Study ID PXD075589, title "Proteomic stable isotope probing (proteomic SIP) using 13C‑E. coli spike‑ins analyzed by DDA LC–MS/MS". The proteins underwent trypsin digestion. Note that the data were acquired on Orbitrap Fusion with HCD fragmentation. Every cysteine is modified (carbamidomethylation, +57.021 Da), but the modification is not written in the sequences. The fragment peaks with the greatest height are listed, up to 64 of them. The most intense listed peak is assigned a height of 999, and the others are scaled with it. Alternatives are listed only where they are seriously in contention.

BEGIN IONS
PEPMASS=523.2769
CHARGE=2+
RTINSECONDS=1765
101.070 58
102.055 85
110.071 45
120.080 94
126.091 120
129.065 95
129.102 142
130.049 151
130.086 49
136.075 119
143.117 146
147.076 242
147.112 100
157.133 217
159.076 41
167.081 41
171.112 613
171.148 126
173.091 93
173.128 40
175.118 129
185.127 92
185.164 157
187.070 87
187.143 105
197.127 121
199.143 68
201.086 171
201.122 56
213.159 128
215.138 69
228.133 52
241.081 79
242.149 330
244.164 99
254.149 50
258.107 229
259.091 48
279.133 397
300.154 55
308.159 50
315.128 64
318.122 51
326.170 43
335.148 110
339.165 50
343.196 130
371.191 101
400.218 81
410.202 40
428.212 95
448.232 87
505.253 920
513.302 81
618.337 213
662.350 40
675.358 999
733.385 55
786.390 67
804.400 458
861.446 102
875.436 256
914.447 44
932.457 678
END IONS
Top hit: LGAEGIGLCR
Estimated confidence: 0.99
Formula: C43H76N14O14S | Precursor error: +0.6 ppm | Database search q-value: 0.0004 | Neutral mass: 1044.539 Da
Peak assignments:
internal GA-CO: 101.070
imm(E): 102.055
internal GA: 129.065
a2: 143.117
internal EG-CO: 159.076
b2: 171.112
internal AE-CO: 173.091
y1: 175.118
internal EG: 187.070
internal AE: 201.086
internal GIG: 228.133
b3: 242.149
internal GAE: 258.107
internal EGI: 300.154
internal GAEG: 315.128
y2-NH3: 318.122
y2: 335.148
a4: 343.196
b4: 371.191
a5: 400.218
b5-H2O: 410.202
b5: 428.212
y3: 448.232
y4: 505.253
y5: 618.337
y6: 675.358
y7-H2O: 786.390
y7: 804.400
y8: 875.436
y9-H2O: 914.447
y9: 932.457